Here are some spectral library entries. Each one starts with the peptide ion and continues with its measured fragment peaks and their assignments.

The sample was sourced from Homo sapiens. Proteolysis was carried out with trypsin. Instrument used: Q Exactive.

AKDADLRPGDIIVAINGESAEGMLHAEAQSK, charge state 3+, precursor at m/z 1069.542
143.081 (I=5.3)
143.759 (I=1.8)
159.090 (I=2.0)
171.076 (I=18.6)
204.087 (I=4.0)
234.145 (I=4.1) y2
309.198 (I=3.0)
368.244 (I=3.6)
372.218 (I=6.4)
501.234 (I=3.9) b5
562.284 (I=6.4) y5
576.804 (I=10.1) b11++
633.337 (I=35.7) b12++
770.387 (I=36.4) y7
773.374 (I=5.1)
774.941 (I=4.6) b15++
836.396 (I=3.8)
861.447 (I=6.6)
883.463 (I=7.2) y8
924.995 (I=4.4) b18++
970.179 (I=6.6)
1039.516 (I=12.7) b10
1065.195 (I=7.0)
1071.219 (I=7.8)
1071.530 (I=39.0) y10
1072.517 (I=14.7)
1085.542 (I=8.3)
1141.566 (I=5.2)
1152.604 (I=5.2) b11
1183.564 (I=5.8)
1200.565 (I=6.7) y11
1265.675 (I=19.0) b12
1271.612 (I=5.8) y12
1280.394 (I=8.0)
1288.647 (I=7.8) y25-NH3++
1358.629 (I=30.7) y13
1364.754 (I=42.8) b13
1435.796 (I=100.0) b14
1487.717 (I=12.0)
1544.691 (I=29.3) y15
1658.734 (I=31.1) y16
1781.742 (I=5.1)
2653.100 (I=4.5)
Confidence in the match: 0.99

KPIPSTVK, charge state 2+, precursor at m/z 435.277
143.117 (I=6.3)
145.096 (I=3.6)
147.112 (I=17.2) y1
157.083 (I=6.3)
157.133 (I=3.8)
158.092 (I=4.2)
159.077 (I=7.7)
159.112 (I=5.3)
173.091 (I=4.3)
175.118 (I=25.3)
183.149 (I=14.5)
187.071 (I=6.2)
197.128 (I=4.3)
210.949 (I=10.5)
211.144 (I=6.4)
212.102 (I=3.5)
232.140 (I=7.3)
237.123 (I=5.4)
239.113 (I=5.9)
251.068 (I=7.2)
258.143 (I=4.2)
268.128 (I=4.5) internal PST-H2O
269.106 (I=4.7)
286.140 (I=3.5) internal PST
321.227 (I=5.3) b3-H2O
331.204 (I=6.8)
339.239 (I=6.7) b3
343.208 (I=4.2)
357.212 (I=3.7)
367.197 (I=4.9)
370.194 (I=7.9)
378.209 (I=3.7)
416.258 (I=5.2)
427.722 (I=6.9)
428.220 (I=9.9)
489.236 (I=4.9)
517.252 (I=3.2)
525.325 (I=4.4)
531.313 (I=71.6) y5
544.322 (I=7.5)
545.307 (I=4.1)
589.270 (I=5.6)
591.265 (I=9.9)
602.322 (I=15.8)
616.352 (I=7.9)
624.373 (I=4.8) b6
630.419 (I=3.5)
643.388 (I=62.9)
646.313 (I=8.5)
686.303 (I=6.8)
689.319 (I=4.9)
702.353 (I=5.7)
715.443 (I=3.8)
723.438 (I=5.2) b7
741.451 (I=100.0) y7
745.414 (I=5.8)
755.410 (I=6.6)
759.397 (I=3.4)
772.389 (I=23.1)
852.520 (I=19.1)
871.543 (I=9.1)
888.497 (I=4.6)
1013.532 (I=7.8)
1019.523 (I=16.2)
Confidence in the match: 0.90